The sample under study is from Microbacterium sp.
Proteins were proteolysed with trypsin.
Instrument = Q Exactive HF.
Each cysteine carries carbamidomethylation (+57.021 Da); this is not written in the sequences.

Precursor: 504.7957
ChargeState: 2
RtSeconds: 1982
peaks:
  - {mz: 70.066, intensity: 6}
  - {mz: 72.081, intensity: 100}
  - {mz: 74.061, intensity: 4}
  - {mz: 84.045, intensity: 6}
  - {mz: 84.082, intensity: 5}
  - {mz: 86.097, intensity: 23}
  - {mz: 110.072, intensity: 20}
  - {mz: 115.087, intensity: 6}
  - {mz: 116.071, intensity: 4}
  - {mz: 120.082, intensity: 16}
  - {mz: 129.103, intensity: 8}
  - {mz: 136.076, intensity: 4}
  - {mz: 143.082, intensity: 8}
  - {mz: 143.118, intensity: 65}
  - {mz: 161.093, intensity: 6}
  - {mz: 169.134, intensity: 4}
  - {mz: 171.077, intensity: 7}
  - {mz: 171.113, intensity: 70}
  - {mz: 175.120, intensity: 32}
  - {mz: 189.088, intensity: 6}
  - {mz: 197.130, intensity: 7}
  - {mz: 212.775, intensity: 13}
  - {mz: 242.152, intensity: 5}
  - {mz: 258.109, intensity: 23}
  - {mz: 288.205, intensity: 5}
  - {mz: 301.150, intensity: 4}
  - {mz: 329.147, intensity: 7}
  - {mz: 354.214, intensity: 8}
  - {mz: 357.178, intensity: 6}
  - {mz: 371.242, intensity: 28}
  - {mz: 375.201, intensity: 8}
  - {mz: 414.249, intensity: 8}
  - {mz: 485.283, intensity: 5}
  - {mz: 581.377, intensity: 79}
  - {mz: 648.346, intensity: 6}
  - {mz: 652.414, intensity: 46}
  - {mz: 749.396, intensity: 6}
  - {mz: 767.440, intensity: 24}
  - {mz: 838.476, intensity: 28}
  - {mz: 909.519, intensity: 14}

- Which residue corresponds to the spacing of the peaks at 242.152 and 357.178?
  Here the gap is 115.026, a match for aspartate (D) with its residue mass of 115.027.

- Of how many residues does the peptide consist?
  Residues: 10.

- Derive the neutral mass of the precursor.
  Take the m/z, subtract 1.00728, multiply what remains by 2, and you get 1007.577 Da.

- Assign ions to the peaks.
  immonium P	70.066
immonium V	72.081
immonium L/I	86.097
int AA-CO	115.087
int AA	143.082
a2+	143.118
int PV-CO	169.134
b2+	171.113
y1+	175.120
int PV	197.130
b3+	242.152
int AAD	258.109
int AADA	329.147
y3-NH3+	354.214
b4+	357.178
y3+	371.242
y5+	581.377
y6+	652.414
y7+	767.440
y8+	838.476
y9+	909.519

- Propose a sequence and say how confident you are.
  VAADAPIPVR
Estimated confidence: 99%

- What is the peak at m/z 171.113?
  The signal at m/z 171.113 corresponds to b2+, namely the first 2 residues (VA), charge 1+.

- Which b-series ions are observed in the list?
  b2, b3 and b4.

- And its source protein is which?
  Glycosyltransferase family 2 protein (F6W70_12285, A0AAD3X2A7, Microbacterium maritypicum), residues 67 to 76.